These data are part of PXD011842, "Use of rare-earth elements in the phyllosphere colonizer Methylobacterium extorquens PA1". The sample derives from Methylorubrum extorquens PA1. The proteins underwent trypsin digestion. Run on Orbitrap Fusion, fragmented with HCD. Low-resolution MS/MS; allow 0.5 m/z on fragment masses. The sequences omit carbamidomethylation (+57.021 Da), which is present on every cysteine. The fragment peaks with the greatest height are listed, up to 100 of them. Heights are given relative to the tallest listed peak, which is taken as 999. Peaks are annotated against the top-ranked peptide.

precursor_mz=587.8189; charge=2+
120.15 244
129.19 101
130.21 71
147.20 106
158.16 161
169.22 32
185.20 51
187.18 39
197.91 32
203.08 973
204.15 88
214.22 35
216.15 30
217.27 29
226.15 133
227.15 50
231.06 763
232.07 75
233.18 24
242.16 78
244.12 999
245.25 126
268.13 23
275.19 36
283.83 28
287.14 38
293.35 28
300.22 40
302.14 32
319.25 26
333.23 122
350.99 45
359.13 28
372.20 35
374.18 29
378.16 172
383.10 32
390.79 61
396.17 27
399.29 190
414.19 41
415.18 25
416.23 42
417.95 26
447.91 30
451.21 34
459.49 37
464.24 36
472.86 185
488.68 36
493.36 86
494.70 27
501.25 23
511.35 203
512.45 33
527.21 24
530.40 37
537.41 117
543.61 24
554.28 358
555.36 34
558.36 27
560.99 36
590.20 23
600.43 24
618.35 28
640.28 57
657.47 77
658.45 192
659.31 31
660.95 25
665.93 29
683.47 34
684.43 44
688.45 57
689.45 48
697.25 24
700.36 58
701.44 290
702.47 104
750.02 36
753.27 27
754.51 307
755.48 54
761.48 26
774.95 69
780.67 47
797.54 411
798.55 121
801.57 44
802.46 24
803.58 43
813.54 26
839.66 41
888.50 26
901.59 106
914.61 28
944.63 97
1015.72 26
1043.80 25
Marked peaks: none
Putative peptide: no peptide assigned
Precursor neutral mass: 1173.623 Da